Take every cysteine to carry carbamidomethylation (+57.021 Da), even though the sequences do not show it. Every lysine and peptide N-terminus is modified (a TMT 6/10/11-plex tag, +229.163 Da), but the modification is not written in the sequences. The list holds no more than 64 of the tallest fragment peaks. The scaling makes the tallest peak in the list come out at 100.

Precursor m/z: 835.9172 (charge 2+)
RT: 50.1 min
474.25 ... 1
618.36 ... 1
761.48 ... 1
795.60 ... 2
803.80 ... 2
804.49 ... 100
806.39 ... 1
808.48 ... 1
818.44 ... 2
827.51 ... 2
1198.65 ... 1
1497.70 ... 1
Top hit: FIQSEM(ox)SEAVER (prob. 0.60)
Peaks accounted for: y4 474.25, b3 618.36

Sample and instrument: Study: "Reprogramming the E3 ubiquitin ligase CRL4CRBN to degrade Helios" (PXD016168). The origin of the sample is Homo sapiens. Recorded for this sample: run type: fraction series; strain: Jurkat; material: cells; health: T-cell acute lymphoblastic leukemia cell line; time: 4 hours; tmt channels: vehicle (DMSO) x3, ALV1 1 µM, ALV2 1 µM; fraction: 7. Proteins were subjected to digestion with trypsin. These are CID spectra acquired on Orbitrap Fusion Lumos. Expect fragment mass errors of up to 0.5 m/z.